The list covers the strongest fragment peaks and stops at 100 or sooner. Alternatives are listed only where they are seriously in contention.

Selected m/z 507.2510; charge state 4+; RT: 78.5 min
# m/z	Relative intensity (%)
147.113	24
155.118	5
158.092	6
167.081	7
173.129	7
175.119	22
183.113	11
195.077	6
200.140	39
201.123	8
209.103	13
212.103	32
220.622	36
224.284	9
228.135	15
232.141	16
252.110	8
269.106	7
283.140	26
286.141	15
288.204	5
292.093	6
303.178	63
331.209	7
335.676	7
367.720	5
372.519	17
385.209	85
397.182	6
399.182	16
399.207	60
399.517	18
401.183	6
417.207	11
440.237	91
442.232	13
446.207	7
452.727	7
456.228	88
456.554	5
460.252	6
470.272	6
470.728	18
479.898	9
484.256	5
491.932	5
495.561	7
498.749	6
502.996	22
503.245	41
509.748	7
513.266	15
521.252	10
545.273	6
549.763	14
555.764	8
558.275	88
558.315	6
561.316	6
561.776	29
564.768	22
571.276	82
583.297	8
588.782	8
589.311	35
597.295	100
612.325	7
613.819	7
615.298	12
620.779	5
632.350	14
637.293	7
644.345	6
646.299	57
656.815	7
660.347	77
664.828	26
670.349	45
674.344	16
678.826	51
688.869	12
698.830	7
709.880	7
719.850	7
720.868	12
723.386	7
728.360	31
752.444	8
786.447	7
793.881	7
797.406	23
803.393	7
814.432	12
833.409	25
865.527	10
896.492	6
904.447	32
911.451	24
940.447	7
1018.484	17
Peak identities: 175.12 -> y1 +R, 232.14 -> y2 +G, 303.18 -> y3 +A, 440.24 -> y4 +H, 220.62 -> y4²⁺, 571.28 -> y5 +M, 286.14 -> y5²⁺, 670.35 -> y6 +V, 335.68 -> y6²⁺, 833.41 -> y7 +Y, 417.21 -> y7²⁺, 904.45 -> y8 +A, 452.73 -> y8²⁺, 1018.48 -> y9 +N, 509.75 -> y9²⁺, 558.28 -> y10²⁺ +P, 372.52 -> y10³⁺, 615.30 -> y11²⁺ +N, 479.90 -> y13³⁺ +AH, 589.31 -> b5, 660.35 -> b6 +A, 797.41 -> b7 +H, 399.21 -> b7²⁺, 911.45 -> b8 +N, 456.23 -> b8²⁺, 561.78 -> b10²⁺ +PN, 597.30 -> b11²⁺ +A, 678.83 -> b12²⁺ +Y, 728.36 -> b13²⁺ +V, 793.88 -> b14²⁺ +M, 158.09 -> y1-NH3, 549.76 -> y10-NH3²⁺, 588.78 -> b11-NH3²⁺, 719.85 -> b13-NH3²⁺, 561.32 -> a5, 632.35 -> a6, 503.00 -> prec-NH3⁴⁺, 209.10 -> internal AH, 212.10 -> internal NP, 252.11 -> internal HN, 269.11 -> internal MH, 283.14 -> internal PNA, 397.18 -> internal NPNA, 446.21 -> internal PNAY, 545.27 -> internal PNAYV, 503.25 -> prec-NH3⁴⁺ isotope
Likeliest peptide: FRGVEAHNPNAYVMHAGR - 0.99
Mods: none
Molecular formula: C88H132N30O24S
Calculated monoisotopic mass: 2024.9751 Da
Error: -0.1 ppm
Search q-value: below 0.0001
Protein: Tripeptidyl-peptidase 2 (TppII, Q9V6K1)
Protein positions: 866-883
Protein's organism: Drosophila melanogaster
Measured neutral mass: 2024.975 Da
Probably mixed in: NLYSTHEDVEVGR, 3+, precursor 506.91. Ions: 228.14 -> b2, 331.21 -> y3, 460.25 -> y4, 674.34 -> y6, 803.39 -> y7, 940.45 -> y8

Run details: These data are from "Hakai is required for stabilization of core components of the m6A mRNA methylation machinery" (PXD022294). The sample material stems from Drosophila melanogaster. Sample details: strain: S2R+; material: cells; genotype: control knockdown (lacZ dsRNA). The protease here was trypsin. These are HCD spectra acquired on Q Exactive Plus.